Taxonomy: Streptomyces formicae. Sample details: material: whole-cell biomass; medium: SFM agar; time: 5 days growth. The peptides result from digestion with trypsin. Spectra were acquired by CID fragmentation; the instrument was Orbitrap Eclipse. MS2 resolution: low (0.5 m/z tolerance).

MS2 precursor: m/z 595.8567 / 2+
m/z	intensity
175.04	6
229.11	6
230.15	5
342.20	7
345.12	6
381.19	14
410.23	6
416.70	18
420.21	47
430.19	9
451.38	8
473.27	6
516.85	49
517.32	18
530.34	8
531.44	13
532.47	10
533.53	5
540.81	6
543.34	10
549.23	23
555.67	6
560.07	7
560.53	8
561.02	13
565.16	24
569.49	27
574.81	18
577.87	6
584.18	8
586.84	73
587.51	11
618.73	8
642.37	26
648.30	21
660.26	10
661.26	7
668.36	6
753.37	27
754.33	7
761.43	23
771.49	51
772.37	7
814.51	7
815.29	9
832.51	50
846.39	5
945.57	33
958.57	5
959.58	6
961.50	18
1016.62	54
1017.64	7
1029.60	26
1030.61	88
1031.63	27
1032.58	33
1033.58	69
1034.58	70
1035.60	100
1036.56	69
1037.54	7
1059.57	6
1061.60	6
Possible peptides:
#1 [TMTpro]-DEVLALAR 0.99
Explained intensity: 36%
Cleavages seen: 7 of 7
From protein: Decarboxylase (KY5_2967c, A0A291Q925)
Stretches of unproven order: none
Matched peaks: p-H2O^2 at 586.84; b7 at 1016.62; y7 at 771.49; b5 at 832.51; b1 at 420.21; b6 at 945.57; y7-H2O at 753.37; y6 at 642.37; b2 at 549.23; b4 at 761.43; b3 at 648.30; y5 at 543.34; y4 at 430.19; b5-H2O at 814.51; y7-H2O iso1 at 754.33; y3-NH3 at 342.20; y7 iso1 at 772.37; b7 iso1 at 1017.64; y2-NH3 at 229.11; y1 at 175.04